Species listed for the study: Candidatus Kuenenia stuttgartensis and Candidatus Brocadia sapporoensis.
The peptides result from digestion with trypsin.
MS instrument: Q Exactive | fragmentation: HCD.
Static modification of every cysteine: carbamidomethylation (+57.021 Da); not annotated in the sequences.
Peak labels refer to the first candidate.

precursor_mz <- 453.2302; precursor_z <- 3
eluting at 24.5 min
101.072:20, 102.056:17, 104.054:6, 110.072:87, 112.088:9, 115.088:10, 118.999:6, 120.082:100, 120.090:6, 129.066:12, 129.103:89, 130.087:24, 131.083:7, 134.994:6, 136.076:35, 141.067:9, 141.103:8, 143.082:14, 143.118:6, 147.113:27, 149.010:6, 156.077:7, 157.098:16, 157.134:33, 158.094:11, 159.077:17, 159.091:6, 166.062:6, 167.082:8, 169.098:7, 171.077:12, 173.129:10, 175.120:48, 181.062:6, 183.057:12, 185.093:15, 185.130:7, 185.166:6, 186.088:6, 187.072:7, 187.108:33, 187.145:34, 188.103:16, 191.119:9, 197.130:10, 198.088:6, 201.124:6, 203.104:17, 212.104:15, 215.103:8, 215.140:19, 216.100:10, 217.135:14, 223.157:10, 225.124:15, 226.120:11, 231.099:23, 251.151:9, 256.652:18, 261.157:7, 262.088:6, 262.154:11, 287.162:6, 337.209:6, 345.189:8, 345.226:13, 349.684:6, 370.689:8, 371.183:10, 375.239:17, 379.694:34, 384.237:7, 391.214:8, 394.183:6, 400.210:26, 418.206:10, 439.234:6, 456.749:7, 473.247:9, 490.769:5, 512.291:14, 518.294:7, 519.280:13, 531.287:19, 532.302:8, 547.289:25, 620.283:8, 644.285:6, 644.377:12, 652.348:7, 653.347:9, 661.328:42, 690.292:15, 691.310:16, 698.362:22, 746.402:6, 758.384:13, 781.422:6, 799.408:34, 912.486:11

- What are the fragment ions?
  175.120 = y1 | 262.154 = y2 | 375.239 = y3 | 512.291 = y4 | 256.652 = y4++ | 698.362 = y6 | 349.684 = y6++ | 799.408 = y7 | 400.210 = y7++ | 912.486 = y8 | 456.749 = y8++ | 216.100 = b2 | 158.094 = y1-NH3 | 198.088 = b2-H2O | 188.103 = a2 | 102.056 = immonium E | 110.072 = immonium H | 112.088 = immonium R-NH3

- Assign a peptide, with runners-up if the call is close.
  NTTEITGEHLSR
Conf.: very strong

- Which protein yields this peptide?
  Multifunctional fusion protein (secF, A0A6G7GKN5, Kuenenia stuttgartiensis), residues 222 to 233 (other genes whose proteins hold it: 1).